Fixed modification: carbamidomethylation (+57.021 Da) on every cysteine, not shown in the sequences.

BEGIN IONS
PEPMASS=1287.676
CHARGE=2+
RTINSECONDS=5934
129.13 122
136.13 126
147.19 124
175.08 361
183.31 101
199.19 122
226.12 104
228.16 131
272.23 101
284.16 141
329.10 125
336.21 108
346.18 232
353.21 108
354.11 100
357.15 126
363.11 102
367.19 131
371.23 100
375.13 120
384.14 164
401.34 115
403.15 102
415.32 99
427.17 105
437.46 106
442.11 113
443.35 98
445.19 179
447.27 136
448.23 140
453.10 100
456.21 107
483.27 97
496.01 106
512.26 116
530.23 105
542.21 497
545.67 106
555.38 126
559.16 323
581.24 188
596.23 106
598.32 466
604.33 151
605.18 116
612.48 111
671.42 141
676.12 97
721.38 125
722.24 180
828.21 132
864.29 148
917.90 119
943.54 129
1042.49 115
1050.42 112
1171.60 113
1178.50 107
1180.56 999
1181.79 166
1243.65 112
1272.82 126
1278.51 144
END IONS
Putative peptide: VDLNRPMSEILQQLSQYPVSTR - very likely
Modified residues: none
Chemical formula: C111H184N32O36S
Monoisotopic mass: 2573.3272 Da
Matched intensity: 43%
Bond coverage: 10 of 21
Measured neutral mass: 2573.337 Da
Fragment assignments: imm(Y) (136.13) | y1+ (175.08) | y3-NH3+ (346.18) | y3+ (363.11) | b4+ (442.11) | y4-NH3+ (445.19) | y5-NH3+ (542.21) | y5+ (559.16) | b5-NH3+ (581.24) | b5+ (598.32) | y6+ (722.24) | b9+ (1042.49) | y9+ (1050.42) | y10+ (1178.50) | y20++ (1180.56) | precursor-H2O++ (1278.51)

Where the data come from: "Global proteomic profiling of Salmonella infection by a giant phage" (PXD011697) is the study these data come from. The specimen is from Salmonella phage SPN3US. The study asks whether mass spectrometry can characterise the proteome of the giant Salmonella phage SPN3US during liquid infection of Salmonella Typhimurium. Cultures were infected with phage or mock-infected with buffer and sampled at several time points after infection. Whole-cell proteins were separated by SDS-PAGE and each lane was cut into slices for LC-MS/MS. Proteolysis was carried out with trypsin. For these measurements the instrument was Orbitrap Fusion Lumos. Low-resolution MS/MS; allow 0.5 m/z on fragment masses.